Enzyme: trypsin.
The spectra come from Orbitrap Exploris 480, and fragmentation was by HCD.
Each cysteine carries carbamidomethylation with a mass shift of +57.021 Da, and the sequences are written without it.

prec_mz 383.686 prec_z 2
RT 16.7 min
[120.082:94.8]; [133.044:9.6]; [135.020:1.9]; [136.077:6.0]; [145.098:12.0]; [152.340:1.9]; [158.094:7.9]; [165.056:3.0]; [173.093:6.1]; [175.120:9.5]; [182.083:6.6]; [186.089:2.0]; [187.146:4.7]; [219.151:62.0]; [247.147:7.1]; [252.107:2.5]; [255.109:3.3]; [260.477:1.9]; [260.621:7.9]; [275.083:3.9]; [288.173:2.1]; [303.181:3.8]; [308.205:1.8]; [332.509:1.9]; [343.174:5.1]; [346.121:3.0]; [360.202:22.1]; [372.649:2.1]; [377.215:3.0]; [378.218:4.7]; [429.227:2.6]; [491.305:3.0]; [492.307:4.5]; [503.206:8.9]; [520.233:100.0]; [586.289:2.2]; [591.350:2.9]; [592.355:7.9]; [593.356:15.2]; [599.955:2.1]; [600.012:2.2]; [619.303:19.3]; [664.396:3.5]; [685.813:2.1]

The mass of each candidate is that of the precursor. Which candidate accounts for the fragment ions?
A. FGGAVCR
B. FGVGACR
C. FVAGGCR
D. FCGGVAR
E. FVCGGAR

E - FVCGGAR. Compare the matched b and y ions: 2 for A, 2 for B, 5 for C, 2 for D and 7 for E.

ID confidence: very strong
Peaks accounted for: {"y1": 175.120, "y3": 303.181, "y4": 360.202, "y5": 520.233, "y5 2+": 260.621, "y6": 619.303, "b2": 247.147, "y1-NH3": 158.094, "y4-NH3": 343.174, "y5-NH3 2+": 252.107, "b5-H2O": 503.206, "a2": 219.151, "int GGA": 186.089, "int CGG": 275.083, "int CGGA": 346.121, "immonium F": 120.082, "immonium C(cam)": 133.044}